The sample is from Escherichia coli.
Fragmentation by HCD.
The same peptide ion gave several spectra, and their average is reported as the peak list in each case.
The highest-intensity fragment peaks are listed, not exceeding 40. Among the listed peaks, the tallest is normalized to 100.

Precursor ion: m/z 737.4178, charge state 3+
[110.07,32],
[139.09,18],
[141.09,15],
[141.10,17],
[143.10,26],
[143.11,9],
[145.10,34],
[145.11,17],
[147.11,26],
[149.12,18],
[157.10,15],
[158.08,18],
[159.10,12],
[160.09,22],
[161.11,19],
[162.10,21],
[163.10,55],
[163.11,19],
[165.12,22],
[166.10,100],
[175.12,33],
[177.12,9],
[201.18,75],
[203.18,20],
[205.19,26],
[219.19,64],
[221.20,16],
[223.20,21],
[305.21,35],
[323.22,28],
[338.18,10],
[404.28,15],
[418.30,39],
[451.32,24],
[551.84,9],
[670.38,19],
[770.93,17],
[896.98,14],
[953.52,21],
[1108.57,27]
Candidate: [iTRAQ8plex]-IHDK[iTRAQ8plex]PSTEAITSFR
Reliability: fairly high
PTMs: an iTRAQ 8-plex tag on the N-terminus and an iTRAQ 8-plex tag on K4; Formula: C84[13C]14H160N26[15N]2O29; Calculated monoisotopic mass: 2209.2316 Da; Intensity explained: 22%; Backbone bonds with an ion: 4 of 13; From protein: Ribonuclease R (rnr, P21499); Organism: Escherichia coli
Explained peaks: imm H (110.07), y1 (175.12), tag ion (305.21), b1 (418.30), b4++ (551.84), b3 (670.38), y11++ (770.93), y13++ (896.98), y10 (1108.57)